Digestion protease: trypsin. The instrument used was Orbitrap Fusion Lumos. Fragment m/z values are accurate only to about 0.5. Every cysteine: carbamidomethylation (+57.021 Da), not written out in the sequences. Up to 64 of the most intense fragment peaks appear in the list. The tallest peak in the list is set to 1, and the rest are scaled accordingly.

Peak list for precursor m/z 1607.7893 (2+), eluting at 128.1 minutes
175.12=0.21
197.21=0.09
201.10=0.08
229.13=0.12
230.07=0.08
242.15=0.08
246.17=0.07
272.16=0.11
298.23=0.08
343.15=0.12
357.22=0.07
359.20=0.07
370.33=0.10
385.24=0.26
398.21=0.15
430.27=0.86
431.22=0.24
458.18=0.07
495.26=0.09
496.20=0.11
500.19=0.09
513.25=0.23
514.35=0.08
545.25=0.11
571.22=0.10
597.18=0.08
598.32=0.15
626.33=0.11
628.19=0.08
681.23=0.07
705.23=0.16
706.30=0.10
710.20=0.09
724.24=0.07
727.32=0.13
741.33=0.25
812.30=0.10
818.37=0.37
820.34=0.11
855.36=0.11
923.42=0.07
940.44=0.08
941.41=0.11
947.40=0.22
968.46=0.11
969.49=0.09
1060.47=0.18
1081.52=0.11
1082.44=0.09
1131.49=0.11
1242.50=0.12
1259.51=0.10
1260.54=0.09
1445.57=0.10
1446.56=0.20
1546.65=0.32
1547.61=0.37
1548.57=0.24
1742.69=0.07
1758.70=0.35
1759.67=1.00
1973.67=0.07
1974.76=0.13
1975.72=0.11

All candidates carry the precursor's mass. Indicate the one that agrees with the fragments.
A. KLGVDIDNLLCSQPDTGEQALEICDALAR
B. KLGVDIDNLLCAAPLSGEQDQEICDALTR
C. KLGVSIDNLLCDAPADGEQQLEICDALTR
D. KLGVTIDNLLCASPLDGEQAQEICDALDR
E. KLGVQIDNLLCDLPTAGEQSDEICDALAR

KLGVDIDNLLCSQPDTGEQALEICDALAR, choice A. Matches among the b and y ions: 23 for A, 10 for B, 6 for C, 5 for D and 13 for E.

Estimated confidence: 99%
Ions assigned: y1 at 175.12, y2 at 246.17, y3 at 359.20, y4 at 430.27, y5 at 545.25, y6 at 705.23, y7 at 818.37, y8 at 947.40, y9 at 1060.47, y10 at 1131.49, y11 at 1259.51, y13 at 1445.57, y14 at 1546.65, y16 at 1758.70, b2 at 242.15, b4 at 398.21, b5 at 513.25, b6 at 626.33, b7 at 741.33, b8 at 855.36, b9 at 968.46, b10 at 1081.52, y2-17 at 229.13, y11-17 at 1242.50, b5-18 at 495.26, b5-17 at 496.20, b7-17 at 724.24, a6 at 598.32, a9 at 940.44, y4 M+1 at 431.22, b5 M+1 at 514.35, y6 M+1 at 706.30, b10 M+1 at 1082.44, y11 M+1 at 1260.54, y14 M+1 at 1547.61